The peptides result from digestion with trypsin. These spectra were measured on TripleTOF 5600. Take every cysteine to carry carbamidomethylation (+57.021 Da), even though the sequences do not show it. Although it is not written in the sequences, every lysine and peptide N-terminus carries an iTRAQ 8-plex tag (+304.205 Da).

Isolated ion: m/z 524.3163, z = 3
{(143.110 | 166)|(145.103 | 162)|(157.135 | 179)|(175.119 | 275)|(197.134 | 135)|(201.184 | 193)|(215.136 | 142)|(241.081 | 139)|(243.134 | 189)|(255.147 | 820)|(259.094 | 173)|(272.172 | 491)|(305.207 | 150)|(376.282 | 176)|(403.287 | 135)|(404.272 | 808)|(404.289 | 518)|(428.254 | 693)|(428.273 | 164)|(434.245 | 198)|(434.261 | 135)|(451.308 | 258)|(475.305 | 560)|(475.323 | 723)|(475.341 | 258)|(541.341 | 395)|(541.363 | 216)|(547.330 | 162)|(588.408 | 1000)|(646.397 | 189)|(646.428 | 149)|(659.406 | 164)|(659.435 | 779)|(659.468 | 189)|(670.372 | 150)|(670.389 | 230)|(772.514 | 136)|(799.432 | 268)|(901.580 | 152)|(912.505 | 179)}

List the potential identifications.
{"VALALEELGVPR": "very strong, 99%"}

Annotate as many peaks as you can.
b_3 (588.408) | y_2-17 (255.147) | b_4 (659.435) | b_2 (475.323) | y_4 (428.254) | b_1 (404.289) | y_2 (272.172) | y_5 (541.341) | y_1 (175.119) | y_7 (799.432) | y_6 (670.389) | internal-LE (243.134) | y_8 (912.505) | a_1 (376.282) | internal-EE (259.094) | b_6 (901.580) | internal-EE-18 (241.081) | b_5 (772.514)

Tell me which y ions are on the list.
y1, y2, y4, y5, y6, y7 and y8.

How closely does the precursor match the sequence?
Using the theoretical m/z of 524.3205, one obtains an error of -8.0 ppm.

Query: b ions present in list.
b1, b2, b3, b4, b5 and b6.

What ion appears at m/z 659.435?
m/z 659.435 = b_4; the first 4 residues (VALA), charge 1+.